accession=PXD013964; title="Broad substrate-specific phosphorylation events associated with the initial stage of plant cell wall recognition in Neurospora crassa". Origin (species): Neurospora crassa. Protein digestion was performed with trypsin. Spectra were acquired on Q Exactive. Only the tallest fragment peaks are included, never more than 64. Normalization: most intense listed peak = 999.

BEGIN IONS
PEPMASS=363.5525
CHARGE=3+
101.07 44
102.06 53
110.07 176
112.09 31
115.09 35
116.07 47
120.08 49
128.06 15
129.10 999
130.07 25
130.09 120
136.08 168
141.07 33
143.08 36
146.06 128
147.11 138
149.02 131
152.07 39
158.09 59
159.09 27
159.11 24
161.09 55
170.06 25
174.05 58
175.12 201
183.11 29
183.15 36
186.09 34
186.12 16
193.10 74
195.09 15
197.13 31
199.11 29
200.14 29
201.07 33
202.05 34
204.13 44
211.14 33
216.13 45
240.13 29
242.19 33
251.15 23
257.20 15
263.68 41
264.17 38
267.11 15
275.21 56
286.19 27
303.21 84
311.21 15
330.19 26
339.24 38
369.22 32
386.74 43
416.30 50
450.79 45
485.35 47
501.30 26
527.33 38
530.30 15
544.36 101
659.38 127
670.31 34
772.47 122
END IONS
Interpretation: TSKLDQIKR (99%)
Elemental formula: C46H85N15O15
Calculated mass: 1087.6350 Da
Error: +0.7 ppm
Matched intensity: 27%
Bonds covered: 7 of 8
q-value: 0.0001
Protein: Nuclear segregation protein (NCU05304, Q7S8Z6)
Location: 91-99
Taxon: Neurospora crassa
Measured neutral mass: 1087.636 Da
Order not fixed by the main ion series: T1-S2
Peak annotations: immonium Q (101.07), immonium R-17 (112.09), y(1)-17 (158.09), b(3)^2 (159.09), a(2) (161.09), y(1) (175.12), y(3)-17^2 (200.14), y(4)-17^2 (264.17), y(2)-17 (286.19), y(2) (303.21), y(5)^2 (330.19), y(6)^2 (386.74), y(3) (416.30), y(7)^2 (450.79), y(4)-17 (527.33), y(4) (544.36), y(5) (659.38), y(6) (772.47)